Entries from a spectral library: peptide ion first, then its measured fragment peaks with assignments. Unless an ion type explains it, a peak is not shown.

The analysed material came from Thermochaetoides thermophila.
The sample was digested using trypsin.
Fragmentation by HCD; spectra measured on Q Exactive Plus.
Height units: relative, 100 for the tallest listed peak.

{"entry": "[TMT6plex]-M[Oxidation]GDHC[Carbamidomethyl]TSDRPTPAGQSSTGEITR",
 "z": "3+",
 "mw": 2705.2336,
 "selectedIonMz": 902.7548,
 "ions": [[881.420, 100, "parent-64^3+"], [1079.501, 19, "y20^2+"], [779.402, 14, "y15^2+"], [485.256, 11, "b3-64"], [175.119, 6, "y1"], [1401.698, 6, "y14"], [1203.595, 5, "y12"], [1165.520, 5, "y22^2+"], [1085.453, 4, "b8-64"], [549.254, 4, "b3"], [230.170, 4, "tag ion"], [389.251, 3, "y3"], [1207.543, 3, "b21-18^2+ isotope"], [897.077, 3, "parent-17^3+"], [1035.508, 3, "y10"], [880.431, 2, "y17^2+"], [259.139, 2, "y2-17"], [850.427, 2, "y8"], [1070.994, 2, "y20-17^2+"], [771.392, 2, "y15-17^2+ isotope"], [930.955, 2, "y18^2+"], [1010.979, 2, "y19^2+"], [763.395, 2, "y7"], [896.746, 1, "parent-18^3+"], [276.166, 1, "y2"], [1207.042, 1, "b21-18^2+"], [770.892, 1, "y15-17^2+"]]}
Probability: 0.99

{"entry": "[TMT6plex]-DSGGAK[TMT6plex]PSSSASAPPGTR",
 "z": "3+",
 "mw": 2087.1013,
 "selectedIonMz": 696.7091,
 "ions": [[230.170, 100, "tag ion"], [175.119, 70, "y1"], [1114.550, 69, "y12"], [487.787, 65, "b6^2+"], [781.417, 59, "b13^2+"], [745.899, 54, "b12^2+"], [872.465, 50, "y17^2+"], [693.378, 45, "b11-18^2+"], [527.295, 43, "y5"], [930.475, 37, "y10"], [510.266, 35, "y5-17"], [345.197, 31, "b1"], [690.707, 27, "parent-18^3+"], [736.896, 25, "b12-18^2+"], [772.418, 24, "b13-18^2+"], [617.311, 18, "b5"], [702.383, 18, "b11^2+"], [756.399, 18, "y8"]]}
Probability: 0.99

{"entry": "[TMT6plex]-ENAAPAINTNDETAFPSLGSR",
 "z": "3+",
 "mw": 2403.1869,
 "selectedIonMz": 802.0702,
 "ions": [[615.330, 100, "b4"], [783.421, 80, "b6"], [896.506, 44, "b7"], [763.410, 40, "y7"], [544.293, 36, "b3"], [834.448, 35, "y8"], [935.496, 31, "y9"], [1179.566, 17, "y11"], [1064.538, 17, "y10"], [1010.548, 15, "b8"], [587.336, 15, "a4"], [755.427, 14, "a6"], [169.097, 12, "internal AP"], [319.173, 12, "y3"], [868.510, 10, "a7"], [712.384, 8, "b5"], [1293.603, 8, "y12"], [599.315, 8, "y6-17"], [230.170, 8, "tag ion"], [175.119, 8, "y1"], [516.299, 7, "a3"], [473.255, 6, "b2"], [216.097, 6, "internal NT"], [308.673, 6, "y6^2+"], [396.224, 6, "internal PAIN"], [1046.529, 6, "y10-18"], [120.080, 5, "immonium F"], [519.289, 5, "y5"], [185.092, 5, "internal PS"], [432.257, 5, "y4"], [198.087, 4, "internal NT-18"], [141.102, 4, "internal AP-28"], [1394.646, 4, "y13"], [282.180, 4, "internal PAI"], [1508.701, 4, "y14"], [1111.591, 4, "b9"], [230.077, 3, "internal ND"], [331.124, 3, "internal TND"], [359.213, 3, "b1"], [1491.679, 3, "y14-17"], [262.151, 3, "y2"]]}
Probability: 0.99